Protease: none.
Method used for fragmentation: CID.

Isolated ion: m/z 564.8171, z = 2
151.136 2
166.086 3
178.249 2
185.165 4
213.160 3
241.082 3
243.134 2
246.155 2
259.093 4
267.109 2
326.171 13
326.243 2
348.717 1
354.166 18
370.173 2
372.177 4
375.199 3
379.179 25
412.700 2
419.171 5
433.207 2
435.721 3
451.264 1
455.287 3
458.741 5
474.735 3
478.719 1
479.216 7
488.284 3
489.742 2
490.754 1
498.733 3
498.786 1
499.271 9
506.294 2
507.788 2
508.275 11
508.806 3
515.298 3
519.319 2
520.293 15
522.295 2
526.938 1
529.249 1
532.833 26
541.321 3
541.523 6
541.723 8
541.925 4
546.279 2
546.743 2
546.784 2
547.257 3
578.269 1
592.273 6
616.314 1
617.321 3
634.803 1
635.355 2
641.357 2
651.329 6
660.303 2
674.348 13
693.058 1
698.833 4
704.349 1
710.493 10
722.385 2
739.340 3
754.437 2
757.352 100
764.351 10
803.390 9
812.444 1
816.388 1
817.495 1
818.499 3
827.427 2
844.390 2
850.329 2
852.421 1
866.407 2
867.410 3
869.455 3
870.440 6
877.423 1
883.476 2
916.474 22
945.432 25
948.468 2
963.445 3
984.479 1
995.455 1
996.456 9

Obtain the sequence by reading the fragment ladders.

Given a precursor m/z of 564.8171 and a charge of 2+, the neutral mass equals 1127.620 Da.

y series read C-terminus first; origin at water plus a proton (19.018):
y2 246.155: +227.137 = a mass that would fit A + R, or L/I + N, or Q + V
y3 375.199: +129.044 = E
y4 488.284: +113.085 = L/I
y5 617.321: +129.037 = E
y6 674.348: +57.027 = G
y7 803.390: +129.042 = E
y8 916.474: +113.084 = L/I
Beyond the last y ion, up to the whole peptide (MH+): 212.15 = a mass that would fit L/I + V

Here is the b series, read from the N-terminus and starting from a proton (1.007):
b2 213.160: +212.153 = a mass that would fit L/I + V
b3 326.243: +113.083 = L/I
b4 455.287: +129.044 = E
b 641.357: +186.070 = a mass that would fit W, or A + D, or E + G
b 754.437: +113.080 = L/I
b 883.476: +129.039 = E
MH+ - H2O - last b ion: 227.14 = a mass that would fit A + R, or L/I + N, or Q + V

These steps get as far as <212.153>LEGELE<227.137>, leaving the gaps open. L is written for L/I.

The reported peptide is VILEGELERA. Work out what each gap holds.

VI accounts for the 212.153 gap (calc. 212.152).
RA accounts for the 227.137 gap (calc. 227.138).
Its calculated mass is 1127.619 Da, and the precursor gives 1127.620.

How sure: 0.99
Fragment assignments:
y2 +RA	246.155
y3 +E	375.199
y4 +L	488.284
y5 +E	617.321
y6 +G	674.348
y7 +E	803.390
y8 +L	916.474
y8 2+	458.741
b2 +VI	213.160
b3 +L	326.243
b4 +E	455.287
b6 +GE	641.357
b7 +L	754.437
b8 +E	883.476
b9 2+ +R	520.293
a2	185.165